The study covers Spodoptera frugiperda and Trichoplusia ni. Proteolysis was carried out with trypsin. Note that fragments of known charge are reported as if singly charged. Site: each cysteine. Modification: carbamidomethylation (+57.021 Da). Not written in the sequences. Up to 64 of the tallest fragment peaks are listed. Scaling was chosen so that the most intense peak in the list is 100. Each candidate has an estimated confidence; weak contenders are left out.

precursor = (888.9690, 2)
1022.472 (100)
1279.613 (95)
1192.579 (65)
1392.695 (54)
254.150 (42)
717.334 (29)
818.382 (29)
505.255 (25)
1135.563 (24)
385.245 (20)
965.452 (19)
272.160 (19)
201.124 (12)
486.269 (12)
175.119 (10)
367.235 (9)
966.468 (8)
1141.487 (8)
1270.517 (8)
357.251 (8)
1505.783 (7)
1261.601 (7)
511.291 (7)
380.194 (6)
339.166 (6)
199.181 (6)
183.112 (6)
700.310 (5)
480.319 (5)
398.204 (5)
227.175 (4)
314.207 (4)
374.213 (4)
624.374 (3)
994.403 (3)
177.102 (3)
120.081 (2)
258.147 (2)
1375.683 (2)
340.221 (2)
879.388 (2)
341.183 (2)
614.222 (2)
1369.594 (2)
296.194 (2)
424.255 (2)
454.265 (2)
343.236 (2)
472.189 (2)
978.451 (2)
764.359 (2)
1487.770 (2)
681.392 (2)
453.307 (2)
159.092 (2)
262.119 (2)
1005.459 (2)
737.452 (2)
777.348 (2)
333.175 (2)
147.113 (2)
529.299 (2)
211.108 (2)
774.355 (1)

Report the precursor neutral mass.
Subtract 1.00728 from the m/z and multiply the result by 2: 1775.923 Da.

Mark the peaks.
175.119: y1 +R
374.213: y3 +QA
505.255: y4 +M
717.334: y6 +PD
818.382: y7 +T
965.452: y8 +F
1022.472: y9 +G
1135.563: y10 +L
1192.579: y11 +G
1279.613: y12 +S
1392.695: y13 +L
1505.783: y14 +I
272.160: b3 +ASI
385.245: b4 +I
700.310: y6-NH3
1261.601: y12-H2O
1487.770: y14-H2O
254.150: b3-H2O
367.235: b4-H2O
480.319: b5-H2O
624.374: b7-H2O
737.452: b8-H2O
357.251: a4
183.112: int(SI-H2O)
199.181: int(II-CO)
201.124: int(SI)
227.175: int(II)
258.147: int(LSG)
314.207: int(SII)
472.189: int(PDMQ)
120.081: immonium F

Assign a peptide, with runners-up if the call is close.
ASIILSGLGFTPDMQAR - very high

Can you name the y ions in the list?
y1, y3, y4, y6, y7, y8, y9, y10, y11, y12, y13 and y14.

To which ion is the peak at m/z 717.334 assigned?
mz=717.334; ion=y6; description=the last 6 residues (PDMQAR), charge 1+